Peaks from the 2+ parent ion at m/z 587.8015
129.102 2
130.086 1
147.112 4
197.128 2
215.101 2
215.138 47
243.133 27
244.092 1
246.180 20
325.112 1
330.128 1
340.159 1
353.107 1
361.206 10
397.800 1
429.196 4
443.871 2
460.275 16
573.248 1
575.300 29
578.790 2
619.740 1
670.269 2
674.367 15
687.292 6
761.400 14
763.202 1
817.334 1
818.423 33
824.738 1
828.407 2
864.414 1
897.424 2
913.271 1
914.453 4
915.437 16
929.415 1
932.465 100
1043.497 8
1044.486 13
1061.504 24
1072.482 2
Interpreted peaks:
m/z 129.102: y1-H2O
m/z 130.086: y1-NH3
m/z 147.112: y1
m/z 215.101: int VD
m/z 215.138: a2
m/z 243.133: b2
m/z 244.092: int EN
m/z 246.180: y2
m/z 330.128: int DVD
m/z 361.206: y3
m/z 429.196: int VDVD
m/z 460.275: y4
m/z 575.300: y5
m/z 578.790: parent-H2O++
m/z 674.367: y6
m/z 761.400: y7
m/z 818.423: y8
m/z 914.453: y9-H2O
m/z 915.437: y9-NH3
m/z 929.415: b9
m/z 932.465: y9
m/z 1043.497: y10-H2O
m/z 1044.486: y10-NH3
m/z 1061.504: y10
Shortlist:
1. IENGSVDVDVK 99%
Mods: none
Chemical formula: C49H83N13O20
Calculated mass: 1173.5877 Da
Precursor error: +0.6 ppm
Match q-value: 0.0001
Neutral mass: 1173.588 Da
Residues the ladder does not order: none

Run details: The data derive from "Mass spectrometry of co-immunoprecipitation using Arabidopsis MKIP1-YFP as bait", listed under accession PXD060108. Sampled organism(s): Arabidopsis thaliana. Recorded for this sample: strain: Col-0; extract: anti-YFP co-immunoprecipitate. The proteins were cleaved with trypsin. Instrument for these spectra: Q Exactive. Note that fragments of known charge are reported as if singly charged.